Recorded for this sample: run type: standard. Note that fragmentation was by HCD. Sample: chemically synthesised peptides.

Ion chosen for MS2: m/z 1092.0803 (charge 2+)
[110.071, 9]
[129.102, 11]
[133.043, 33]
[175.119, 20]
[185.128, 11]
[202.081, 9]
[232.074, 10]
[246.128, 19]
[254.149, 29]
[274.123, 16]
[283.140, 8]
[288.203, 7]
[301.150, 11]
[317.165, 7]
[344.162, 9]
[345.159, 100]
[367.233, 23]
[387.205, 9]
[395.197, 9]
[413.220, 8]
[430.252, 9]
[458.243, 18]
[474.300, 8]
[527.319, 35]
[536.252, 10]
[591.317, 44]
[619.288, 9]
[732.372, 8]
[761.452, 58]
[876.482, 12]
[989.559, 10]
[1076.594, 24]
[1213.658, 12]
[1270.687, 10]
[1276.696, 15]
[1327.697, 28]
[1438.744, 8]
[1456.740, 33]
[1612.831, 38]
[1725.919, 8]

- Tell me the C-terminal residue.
  Arginine (R)

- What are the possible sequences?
  LAC[+57.0215]LIGVEGGHSLDSSLSVLR
Assignment confidence: 99%

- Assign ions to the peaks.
  110.07 (imm. H) | 133.04 (imm. C(cam)) | 175.12 (y1) | 185.13 (b2) | 232.07 (int(AC[+57.0215])) | 246.13 (int(C[+57.0215]L-CO)) | 274.12 (int(C[+57.0215]L)) | 288.20 (y2) | 317.17 (a3) | 345.16 (b3) | 387.21 (int(C[+57.0215]LI)) | 458.24 (b4) | 474.30 (y4) | 761.45 (y7) | 876.48 (y8) | 989.56 (y9) | 1076.59 (y10) | 1213.66 (y11) | 1270.69 (y12) | 1327.70 (y13) | 1456.74 (y14) | 1612.83 (y16) | 1725.92 (y17)

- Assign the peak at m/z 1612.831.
  The peak at m/z 1612.831 comes from y16, that is, the last 16 residues (GVEGGHSLDSSLSVLR), charge 1+.

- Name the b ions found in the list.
  b2, b3 and b4.

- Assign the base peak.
  For m/z 345.159, the assignment is b3: the first 3 residues (LAC), charge 1+.

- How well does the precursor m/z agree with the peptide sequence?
  Theory gives m/z 1092.0781; the error is then +2.0 ppm.